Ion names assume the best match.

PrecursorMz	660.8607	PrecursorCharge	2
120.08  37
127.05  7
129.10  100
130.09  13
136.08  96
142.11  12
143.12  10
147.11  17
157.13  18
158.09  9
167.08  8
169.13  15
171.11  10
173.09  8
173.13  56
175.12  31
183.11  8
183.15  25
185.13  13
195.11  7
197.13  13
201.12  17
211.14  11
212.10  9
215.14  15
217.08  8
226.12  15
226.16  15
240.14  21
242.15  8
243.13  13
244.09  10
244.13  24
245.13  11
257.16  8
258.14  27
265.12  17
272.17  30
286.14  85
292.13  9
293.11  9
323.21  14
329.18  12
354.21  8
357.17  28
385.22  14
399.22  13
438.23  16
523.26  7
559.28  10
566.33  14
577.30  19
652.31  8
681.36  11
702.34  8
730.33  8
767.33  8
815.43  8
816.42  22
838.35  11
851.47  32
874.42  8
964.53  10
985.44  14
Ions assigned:
y1 +K	147.11
y3 +YQ	438.23
y4 +K	566.33
y5 +D	681.36
y7 +GL	851.47
y8 +L	964.53
b3 +GDL	286.14
b4 +A	357.17
y1-H2O	129.10
y1-NH3	130.09
y2-H2O	257.16
a3	258.14
a4	329.18
internal ALG	242.15
internal LGLD	399.22
imm Y	136.08
Sequences that fit:
- GDLALGLDKYQK (98%)
Modified residues: none | Molecular formula: C59H97N15O19 | Monoisotopic mass: 1319.7085 Da | Precursor mass error: -1.3 ppm | Share of listed intensity explained: 42% | Bonds covered: 7 of 11 | From protein: peptidylprolyl isomerase (ALT_4646, A0AAN6BJW4) | Observed mass: 1319.707 Da | Order taken from the database: G1-L3, G6-L7, Y10-Q11

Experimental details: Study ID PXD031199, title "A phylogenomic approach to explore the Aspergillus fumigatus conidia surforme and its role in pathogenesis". Sample details: material: conidial surface peptides (trypsin shaving); medium: potato dextrose agar. Proteolytic enzyme: trypsin. What were the spectra measured on? Q Exactive HF.